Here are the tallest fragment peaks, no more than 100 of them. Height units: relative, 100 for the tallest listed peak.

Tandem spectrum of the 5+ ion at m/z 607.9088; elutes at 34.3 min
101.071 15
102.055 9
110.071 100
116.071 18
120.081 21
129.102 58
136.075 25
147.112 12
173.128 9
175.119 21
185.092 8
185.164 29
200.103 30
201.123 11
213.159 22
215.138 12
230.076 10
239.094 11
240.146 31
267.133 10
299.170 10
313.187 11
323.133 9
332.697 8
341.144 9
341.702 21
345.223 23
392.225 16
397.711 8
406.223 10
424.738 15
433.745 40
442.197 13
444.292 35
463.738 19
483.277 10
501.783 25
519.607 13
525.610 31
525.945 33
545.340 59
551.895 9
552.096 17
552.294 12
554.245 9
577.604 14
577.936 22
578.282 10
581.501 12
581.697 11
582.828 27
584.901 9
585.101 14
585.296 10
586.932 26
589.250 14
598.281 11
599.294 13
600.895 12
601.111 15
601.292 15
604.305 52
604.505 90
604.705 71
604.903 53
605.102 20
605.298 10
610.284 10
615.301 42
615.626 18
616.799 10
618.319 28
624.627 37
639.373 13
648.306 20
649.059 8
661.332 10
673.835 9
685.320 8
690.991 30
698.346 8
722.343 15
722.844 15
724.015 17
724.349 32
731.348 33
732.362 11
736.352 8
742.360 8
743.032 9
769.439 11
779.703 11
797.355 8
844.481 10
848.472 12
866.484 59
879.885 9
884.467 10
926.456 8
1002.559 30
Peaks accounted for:
175.119	y1 +R
345.223	y3 +VA
444.292	y4 +V
545.340	y5 +T
341.702	y6 2+ +H
866.484	y8 +PS
433.745	y8 2+
483.277	y9 2+ +V
582.828	y11 2+ +AQ
639.373	y12 2+ +L
525.610	y14 3+ +C(cam)H
742.360	y19 3+
584.901	y25 5+
230.076	b2 +DN
406.223	b7 2+
926.456	b8 +D
463.738	b8 2+
673.835	b11 2+ +EYK
731.348	b12 2+ +D
879.885	b14 2+ +C(cam)H
586.932	b14 3+
624.627	b15 3+ +L
648.306	b16 3+ +A
690.991	b17 3+ +Q
724.015	b18 3+ +V
332.697	y6-H2O 2+
848.472	y8-H2O
424.738	y8-H2O 2+
397.711	b7-NH3 2+
722.343	b12-H2O 2+
722.844	b12-NH3 2+
604.305	prec-H2O 5+
604.505	prec-NH3 5+
173.128	int TV-CO
185.092	int PS
200.103	int AQ
201.123	int TV
299.170	int AQV
313.187	int LAQ
101.071	Q immonium
102.055	E immonium
110.071	H immonium
136.075	Y immonium
525.945	y14 3+ M+1
585.101	y25 5+ M+1
604.705	prec-NH3 5+ M+1
604.903	prec-NH3 5+ M+2
605.102	prec-NH3 5+ M+3
724.349	b18 3+ M+1
Sequence: DNTRKPVDEYKDC(cam)HLAQVPSHTVVAR
Est. probability: 0.99
Chemical formula: C129H207N41O42S
Error: +1.1 ppm
Matched intensity: 62%
Protein: Serotransferrin (TF, P02787)
Protein positions: 248-273
Species: Homo sapiens

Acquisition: Sample origin: Homo sapiens. Ejaculated human spermatozoa proteins fractionated and trypsin-digested; shotgun LC-MS/MS on Q Exactive instruments, with targeted LC-SRM and immunohistochemistry validation. Experimental condition: material: ejaculated spermatozoa. Fragmentation: HCD.